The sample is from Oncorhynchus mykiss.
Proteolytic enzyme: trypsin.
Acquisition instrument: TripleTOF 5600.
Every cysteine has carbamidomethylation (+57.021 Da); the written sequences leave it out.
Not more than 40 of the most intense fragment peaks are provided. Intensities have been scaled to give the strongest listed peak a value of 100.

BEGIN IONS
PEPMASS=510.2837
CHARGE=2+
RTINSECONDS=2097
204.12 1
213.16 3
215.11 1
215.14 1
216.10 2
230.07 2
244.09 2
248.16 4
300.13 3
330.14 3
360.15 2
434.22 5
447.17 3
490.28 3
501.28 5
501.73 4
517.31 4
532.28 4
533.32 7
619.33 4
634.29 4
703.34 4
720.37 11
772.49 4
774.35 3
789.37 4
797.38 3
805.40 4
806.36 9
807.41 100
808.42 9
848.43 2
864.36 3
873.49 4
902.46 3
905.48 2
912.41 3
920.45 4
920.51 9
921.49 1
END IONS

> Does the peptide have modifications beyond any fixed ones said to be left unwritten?
No, none to report.

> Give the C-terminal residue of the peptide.
It is lysine (K).

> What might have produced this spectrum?
VLSTEELTK (almost certain, 99%)

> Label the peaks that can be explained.
b2 = 213.16; y2 = 248.16; int(STEE) = 447.17; y4 = 490.28; parent-H2O 2+ = 501.28; y5 = 619.33; y6 = 720.37; y7 = 807.41

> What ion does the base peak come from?
It is y7 at m/z 807.41: the last 7 residues (STEELTK), charge 1+.